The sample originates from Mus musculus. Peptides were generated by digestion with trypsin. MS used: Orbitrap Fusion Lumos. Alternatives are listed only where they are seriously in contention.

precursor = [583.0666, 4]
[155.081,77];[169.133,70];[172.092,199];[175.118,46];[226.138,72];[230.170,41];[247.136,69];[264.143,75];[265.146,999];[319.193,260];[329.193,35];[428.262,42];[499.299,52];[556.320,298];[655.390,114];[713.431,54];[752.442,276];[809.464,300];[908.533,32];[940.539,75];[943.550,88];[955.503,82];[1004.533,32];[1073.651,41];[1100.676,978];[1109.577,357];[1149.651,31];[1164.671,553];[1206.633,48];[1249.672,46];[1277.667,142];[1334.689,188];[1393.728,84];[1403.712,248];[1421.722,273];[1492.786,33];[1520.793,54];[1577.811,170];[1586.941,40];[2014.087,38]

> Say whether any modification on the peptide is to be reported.
Yes. The peptide carries the following: a TMTpro tag on the N-terminus.

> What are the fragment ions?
{"175.118": "y1", "329.193": "y3", "428.262": "y4", "556.320": "y6", "655.390": "y7", "752.442": "y8", "809.464": "y9", "908.533": "y10", "499.299": "b2", "955.503": "b6", "1109.577": "b8", "1206.633": "b9", "1277.667": "b10", "1334.689": "b11", "1421.722": "b12", "1520.793": "b13", "1577.811": "b14", "1403.712": "b12-H2O", "1249.672": "a10", "1393.728": "a12", "1492.786": "a13", "155.081": "PG internal"}

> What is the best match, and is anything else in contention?
1) (+304.21)-HGNRGEPGPAGSVGPVGAVGPR | 0.99

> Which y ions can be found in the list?
y1, y3, y4, y6, y7, y8, y9 and y10.